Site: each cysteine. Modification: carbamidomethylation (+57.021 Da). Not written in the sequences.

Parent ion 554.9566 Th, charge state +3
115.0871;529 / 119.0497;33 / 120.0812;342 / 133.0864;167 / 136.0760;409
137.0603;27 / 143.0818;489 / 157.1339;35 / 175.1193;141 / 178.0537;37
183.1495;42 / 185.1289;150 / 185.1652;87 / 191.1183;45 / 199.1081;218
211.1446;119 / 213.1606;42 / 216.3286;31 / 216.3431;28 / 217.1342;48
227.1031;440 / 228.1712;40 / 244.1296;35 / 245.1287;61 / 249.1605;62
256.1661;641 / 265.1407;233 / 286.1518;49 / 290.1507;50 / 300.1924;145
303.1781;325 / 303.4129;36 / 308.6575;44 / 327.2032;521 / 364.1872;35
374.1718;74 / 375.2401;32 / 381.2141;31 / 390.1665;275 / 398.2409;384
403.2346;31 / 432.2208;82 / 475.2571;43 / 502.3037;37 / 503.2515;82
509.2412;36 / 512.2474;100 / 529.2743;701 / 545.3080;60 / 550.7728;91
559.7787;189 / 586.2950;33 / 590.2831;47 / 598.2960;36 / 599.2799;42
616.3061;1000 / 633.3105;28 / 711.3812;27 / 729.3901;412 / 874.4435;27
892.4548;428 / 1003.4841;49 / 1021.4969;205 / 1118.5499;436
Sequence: (carb)-VIAAFPEYLSPEQR (90%)
Modifications: carbamylation on the N-terminus; Calculated mass: 1661.8413 Da; Matched intensity: 89%; Cleavages seen: 13 of 13; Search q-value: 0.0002; Species: Candidatus Nitrospira; Precursor neutral mass: 1661.848 Da; Stretches of unproven order: none
Fragment matches:
- 616.3061: y_5
- 529.2743: y_4
- 256.1661: b_2
- 115.0871: a_1
- 327.2032: b_3
- 143.0818: b_1
- 227.1031: internal PE
- 1118.5499: y_9
- 892.4548: y_7
- 729.3901: y_6
- 136.0760: Imm-Y
- 398.2409: b_4
- 120.0812: Imm-F
- 303.1781: y_2
- 390.1665: internal PEY
- 265.1407: y_4(2+)
- 199.1081: internal PE-28
- 1021.4969: y_8
- 559.7787: y_9(2+)
- 185.1289: internal IA
- 175.1193: y_1
- 512.2474: y_4-17
- 550.7728: y_9-18(2+)
- 432.2208: y_3
- 503.2515: internal PEYL
- 374.1718: internal FPE
- 245.1287: internal FP
- 545.3080: b_5
- 290.1507: internal AAF
- 1003.4841: y_8-18
- 286.1518: y_2-17
- 217.1342: internal FP-28
- 590.2831: internal PEYLS
- 308.6575: y_5(2+)
- 599.2799: y_5-17
- 228.1712: a_2
- 598.2960: y_5-18
- 364.1872: internal YLS
- 157.1339: internal IA-28
- 403.2346: internal IAAF
- 633.3105: y_10(2+)
- 874.4435: y_7-18
- 711.3812: y_6-18

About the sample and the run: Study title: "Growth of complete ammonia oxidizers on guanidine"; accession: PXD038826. Origin (species): Candidatus Nitrospira inopinata. The digesting enzyme was trypsin. Data were collected with HCD fragmentation on Q Exactive HF.